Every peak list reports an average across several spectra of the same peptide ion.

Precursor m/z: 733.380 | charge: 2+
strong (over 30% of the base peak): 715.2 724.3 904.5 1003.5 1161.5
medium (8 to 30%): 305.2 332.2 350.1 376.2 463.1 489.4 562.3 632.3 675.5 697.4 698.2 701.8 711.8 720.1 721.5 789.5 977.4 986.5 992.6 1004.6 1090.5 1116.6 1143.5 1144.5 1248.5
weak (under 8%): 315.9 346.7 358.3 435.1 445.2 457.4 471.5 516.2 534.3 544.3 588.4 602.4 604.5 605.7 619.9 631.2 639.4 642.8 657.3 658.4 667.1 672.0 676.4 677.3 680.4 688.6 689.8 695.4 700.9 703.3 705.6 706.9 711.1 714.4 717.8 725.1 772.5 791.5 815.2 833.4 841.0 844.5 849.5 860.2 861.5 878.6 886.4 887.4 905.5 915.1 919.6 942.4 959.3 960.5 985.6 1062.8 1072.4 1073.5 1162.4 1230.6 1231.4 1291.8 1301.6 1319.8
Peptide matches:
* DSFIVDNSVLASAK, 0.99
Modifications: none
Molecular formula: C64H104N16O23
Calculated mass: 1464.7460 Da
Explained intensity: 64%
Source protein: Multifunctional protein ura1 (ura1, Q09794)
Location: 2177-2190
Explained peaks:
| m/z | ion |
|---|---|
| 305.2 | y_3 |
| 332.2 | b_3-H2O |
| 350.1 | b_3 |
| 376.2 | y_4 |
| 445.2 | b_4-H2O |
| 463.1 | b_4 |
| 489.4 | y_5 |
| 534.3 | a_5 |
| 544.3 | b_5-H2O |
| 562.3 | b_5 |
| 588.4 | y_6 |
| 632.3 | y_12²⁺ |
| 657.3 | y_7-H2O |
| 658.4 | y_7-NH3 |
| 675.5 | y_7 |
| 676.4 | y_7 M+1 |
| 677.3 | b_6 |
| 724.3 | prec-H2O²⁺ |
| 789.5 | y_8 |
| 886.4 | y_9-H2O |
| 887.4 | y_9-NH3 |
| 904.5 | y_9 |
| 905.5 | y_9 M+1 |
| 977.4 | b_9 |
| 985.6 | y_10-H2O |
| 986.5 | y_10-NH3 |
| 1003.5 | y_10 |
| 1004.6 | y_10 M+1 |
| 1090.5 | b_10 |
| 1116.6 | y_11 |
| 1143.5 | b_11-H2O |
| 1161.5 | b_11 |
| 1162.4 | b_11 M+1 |
| 1230.6 | b_12-H2O |
| 1231.4 | b_12-H2O M+1 |
| 1248.5 | b_12 |
| 1301.6 | b_13-H2O |

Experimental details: Taxonomy: Schizosaccharomyces pombe. Fragmentation technique: CID. Expect fragment mass errors of up to 0.5 m/z.